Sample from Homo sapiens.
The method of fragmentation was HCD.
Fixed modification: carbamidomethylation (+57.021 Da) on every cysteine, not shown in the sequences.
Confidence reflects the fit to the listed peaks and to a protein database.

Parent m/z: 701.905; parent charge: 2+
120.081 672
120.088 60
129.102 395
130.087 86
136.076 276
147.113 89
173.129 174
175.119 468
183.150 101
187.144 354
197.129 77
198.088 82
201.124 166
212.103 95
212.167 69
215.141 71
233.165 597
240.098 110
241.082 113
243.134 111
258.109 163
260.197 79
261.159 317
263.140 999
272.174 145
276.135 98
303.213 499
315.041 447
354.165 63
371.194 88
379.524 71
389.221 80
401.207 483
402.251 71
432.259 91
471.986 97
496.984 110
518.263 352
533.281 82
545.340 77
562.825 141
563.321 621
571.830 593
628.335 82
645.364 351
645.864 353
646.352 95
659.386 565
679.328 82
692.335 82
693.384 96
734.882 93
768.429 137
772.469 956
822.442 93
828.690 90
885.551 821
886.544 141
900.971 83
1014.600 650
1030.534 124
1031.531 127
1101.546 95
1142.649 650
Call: LFQELLNLEKR
Posterior probability: 99%
Monoisotopic mass: 1401.7980 Da | Explained intensity: 61% | Protein: GTP-binding protein Di-Ras2 (DIRAS2, Q96HU8) | Protein positions: 161-171 | Taxon: Homo sapiens | Observed mass: 1401.795 Da | Stretches of unproven order: none
Explained peaks: 772.469 is y6, 885.551 is y7, 120.081 is imm. F, 1014.600 is y8, 1142.649 is y9, 563.321 is y9-NH3²⁺, 233.165 is a2, 571.830 is y9²⁺, 659.386 is y5, 303.213 is y2, 175.119 is y1, 645.864 is y10²⁺ M+1, 518.263 is b4, 645.364 is y10²⁺, 261.159 is b2, 258.109 is int. QE, 562.825 is y9-H2O²⁺, 243.134 is int. EL, 240.098 is int. QE-H2O, 276.135 is int. FQ, 693.384 is prec-NH3²⁺, 432.259 is y3, 371.194 is int. QEL, 389.221 is b3, 545.340 is y4, 215.141 is int. EL-CO